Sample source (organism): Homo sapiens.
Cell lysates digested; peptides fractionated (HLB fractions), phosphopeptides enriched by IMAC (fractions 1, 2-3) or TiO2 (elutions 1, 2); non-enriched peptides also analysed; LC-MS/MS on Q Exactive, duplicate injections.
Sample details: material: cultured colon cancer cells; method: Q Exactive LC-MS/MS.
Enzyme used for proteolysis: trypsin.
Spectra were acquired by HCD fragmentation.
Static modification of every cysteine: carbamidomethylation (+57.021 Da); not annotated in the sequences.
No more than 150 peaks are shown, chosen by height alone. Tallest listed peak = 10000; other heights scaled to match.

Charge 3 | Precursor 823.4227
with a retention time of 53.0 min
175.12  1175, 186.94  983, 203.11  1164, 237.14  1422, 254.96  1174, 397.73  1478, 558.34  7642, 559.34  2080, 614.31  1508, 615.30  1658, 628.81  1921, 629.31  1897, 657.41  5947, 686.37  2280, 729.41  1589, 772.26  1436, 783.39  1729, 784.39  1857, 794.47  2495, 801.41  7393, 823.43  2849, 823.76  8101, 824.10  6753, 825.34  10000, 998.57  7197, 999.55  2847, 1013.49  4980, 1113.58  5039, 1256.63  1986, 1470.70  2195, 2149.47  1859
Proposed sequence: RICNAVSPDKDVDGFHVINVGR
Posterior probability: 90%
Modifications: only the fixed ones
Theoretical neutral mass: 2467.2390 Da
Precursor mass error: +2.9 ppm
Intensity explained: 74%
Backbone bonds with an ion: 10 of 21
Residues the ladder does not order: R1-A5, V6-S7, P8-D9, K10-D11, G14-F15, I18-G21
Peak labels: 175.12 is y1 | 397.73 is y7^2+ | 558.34 is y5 | 559.34 is y5 iso1 | 615.30 is b5 | 628.81 is b11^2+ | 629.31 is b11^2+ iso1 | 657.41 is y6 | 783.39 is b7-H2O | 784.39 is b7-NH3 | 794.47 is y7 | 801.41 is b7 | 823.43 is prec^3+ | 823.76 is prec^3+ iso1 | 824.10 is prec^3+ iso2 | 998.57 is y9 | 1013.49 is b9 | 1113.58 is y10 | 1256.63 is b11 | 1470.70 is b13